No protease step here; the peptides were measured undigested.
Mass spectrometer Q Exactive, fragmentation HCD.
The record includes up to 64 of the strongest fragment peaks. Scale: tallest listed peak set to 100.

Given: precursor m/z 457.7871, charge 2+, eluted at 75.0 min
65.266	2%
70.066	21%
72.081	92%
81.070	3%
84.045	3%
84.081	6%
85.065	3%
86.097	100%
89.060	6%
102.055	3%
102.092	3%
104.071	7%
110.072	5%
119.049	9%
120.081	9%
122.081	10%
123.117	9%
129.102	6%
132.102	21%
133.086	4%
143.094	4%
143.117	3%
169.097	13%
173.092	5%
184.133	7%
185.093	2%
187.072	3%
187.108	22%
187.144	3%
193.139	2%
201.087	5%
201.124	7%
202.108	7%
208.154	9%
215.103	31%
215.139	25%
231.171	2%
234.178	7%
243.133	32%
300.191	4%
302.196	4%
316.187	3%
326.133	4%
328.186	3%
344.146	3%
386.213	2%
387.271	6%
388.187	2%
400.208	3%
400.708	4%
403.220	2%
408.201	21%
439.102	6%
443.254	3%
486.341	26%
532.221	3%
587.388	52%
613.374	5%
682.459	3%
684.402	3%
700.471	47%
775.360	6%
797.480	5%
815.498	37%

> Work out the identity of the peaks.
132.102 = y1+ +L | 231.171 = y2+ +V | 387.271 = y3+ +R | 486.341 = y4+ +V | 587.388 = y5+ +T | 700.471 = y6+ +L | 815.498 = y7+ +D | 215.103 = b2+ +VD | 328.186 = b3+ +L | 684.402 = b6+ +TVR | 682.459 = y6-H2O+ | 797.480 = y7-H2O+ | 187.108 = a2+ | 300.191 = a3+ | 187.144 = internal-LT-CO | 201.124 = internal-TV | 215.139 = internal-LT | 72.081 = imm(V) | 86.097 = imm(L/I)

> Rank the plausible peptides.
* VDLTVRVL [0.99]

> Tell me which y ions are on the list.
y1, y2, y3, y4, y5, y6 and y7.

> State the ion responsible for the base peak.
The signal at m/z 86.097 corresponds to imm(L/I), namely the immonium ion of leucine or isoleucine.

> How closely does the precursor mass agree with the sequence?
A theoretical m/z of 457.7871 puts the error at 0.0 ppm.